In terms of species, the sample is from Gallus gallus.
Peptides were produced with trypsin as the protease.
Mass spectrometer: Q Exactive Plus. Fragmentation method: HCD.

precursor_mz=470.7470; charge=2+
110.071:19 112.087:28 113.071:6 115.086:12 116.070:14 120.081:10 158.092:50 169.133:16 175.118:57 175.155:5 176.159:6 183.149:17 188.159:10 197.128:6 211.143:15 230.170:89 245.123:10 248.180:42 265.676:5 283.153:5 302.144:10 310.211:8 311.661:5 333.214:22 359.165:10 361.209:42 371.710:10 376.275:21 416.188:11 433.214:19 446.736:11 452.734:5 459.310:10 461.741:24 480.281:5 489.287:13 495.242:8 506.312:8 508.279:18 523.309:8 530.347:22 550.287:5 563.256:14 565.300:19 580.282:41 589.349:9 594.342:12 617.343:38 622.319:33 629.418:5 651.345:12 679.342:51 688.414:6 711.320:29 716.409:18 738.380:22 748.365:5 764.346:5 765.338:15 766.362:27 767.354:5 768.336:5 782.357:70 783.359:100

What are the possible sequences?
[TMT6plex]-MFGGGSR
Assignment confidence: 0.99

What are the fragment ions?
immonium R-NH3 (112.09) | immonium F (120.08) | y1-NH3 (158.09) | y1 (175.12) | cleaved tag (230.17) | y2-NH3 (245.12) | y3-NH3 (302.14) | a1 (333.21) | y4-NH3 (359.17) | b1 (361.21) | y5-NH3 (416.19) | y5 (433.21) | precursor-H2O^2 (461.74) | a2 (480.28) | b2 (508.28) | y6-NH3 (563.26) | b3 (565.30) | y6 (580.28) | b4 (622.32) | a5 (651.35) | b5 (679.34) | b6-H2O (748.37)

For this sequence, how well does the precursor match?
The calculated m/z is 470.7472, so the error is -0.5 ppm.

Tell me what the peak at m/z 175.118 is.
The peak at m/z 175.118 is assigned to y1, which represents the last residue (R), charge 1+.

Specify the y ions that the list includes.
y1, y5 and y6.